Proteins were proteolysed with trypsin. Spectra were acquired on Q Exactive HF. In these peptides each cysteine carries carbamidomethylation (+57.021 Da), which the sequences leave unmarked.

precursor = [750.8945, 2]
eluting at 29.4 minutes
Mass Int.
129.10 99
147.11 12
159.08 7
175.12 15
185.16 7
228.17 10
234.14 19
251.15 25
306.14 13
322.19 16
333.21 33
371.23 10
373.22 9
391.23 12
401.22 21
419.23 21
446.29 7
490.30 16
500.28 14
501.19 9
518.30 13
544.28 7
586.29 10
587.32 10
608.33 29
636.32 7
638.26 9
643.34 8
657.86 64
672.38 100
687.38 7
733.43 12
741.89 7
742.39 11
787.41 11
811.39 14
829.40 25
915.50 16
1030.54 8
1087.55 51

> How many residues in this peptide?
Residue count: 13.

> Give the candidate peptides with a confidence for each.
1. ADVKGDKDPTLWR	99%

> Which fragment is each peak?
y1: 175.12
y5: 672.38
y6: 787.41
y7: 915.50
y9: 1087.55
y9²⁺: 544.28
y10²⁺: 608.33
y11²⁺: 657.86
b6: 586.29
b8: 829.40
b8-H2O: 811.39
a2: 159.08
precursor-H2O²⁺: 741.89
internal-VK: 228.17
internal-TLW: 401.22
precursor-H2O²⁺+i: 742.39

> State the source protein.
Nucleolin-like (A0A7M7QGE7), residues 128 to 140 (not unique: other genes encoding it, 1).

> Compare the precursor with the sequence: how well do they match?
With a calculated m/z of 750.8939, the error comes to +0.8 ppm.